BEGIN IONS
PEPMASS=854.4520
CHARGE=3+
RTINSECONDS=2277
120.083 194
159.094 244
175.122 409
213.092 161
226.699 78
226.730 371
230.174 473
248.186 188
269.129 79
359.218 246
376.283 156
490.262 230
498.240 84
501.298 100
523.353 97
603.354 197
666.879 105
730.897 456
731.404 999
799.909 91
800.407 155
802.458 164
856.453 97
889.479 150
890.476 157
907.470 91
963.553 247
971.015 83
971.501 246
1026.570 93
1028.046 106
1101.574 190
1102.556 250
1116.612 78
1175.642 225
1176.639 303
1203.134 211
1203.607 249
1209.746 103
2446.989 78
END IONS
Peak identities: 175.12 -> y1 | 963.55 -> y7 | 1175.64 -> y9 | 730.90 -> y11++ | 359.22 -> b1 | 490.26 -> b2 | 603.35 -> b3 | 731.40 -> b4 | 802.46 -> b5 | 889.48 -> b6 | 1101.57 -> b8 | 799.91 -> b12++ | 856.45 -> b13++ | 971.02 -> b15++ | 907.47 -> y15-NH3++ | 971.50 -> y16-NH3++ | 1028.05 -> y17-NH3++ | 213.09 -> internal PD | 498.24 -> internal PDER | 120.08 -> Imm-F | 159.09 -> Imm-W | 230.17 -> tag ion | 800.41 -> b12++ 13C | 890.48 -> b6 13C | 1176.64 -> y9 13C
ID: (tmt)-EMLQASPDERPDITQIWFR [99%]
Molecular formula: C111[13C]4H178N29[15N]O34S
Monoisotopic mass: 2560.2947 Da
Precursor mass error: +15.4 ppm
Cleavages seen: 12 of 18

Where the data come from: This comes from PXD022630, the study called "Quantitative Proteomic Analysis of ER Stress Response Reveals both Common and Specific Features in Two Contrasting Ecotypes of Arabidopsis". The specimen is from Arabidopsis thaliana. The sample: material: whole seedlings. Cleaved with trypsin. Spectra were acquired by HCD fragmentation; the instrument was Q Exactive.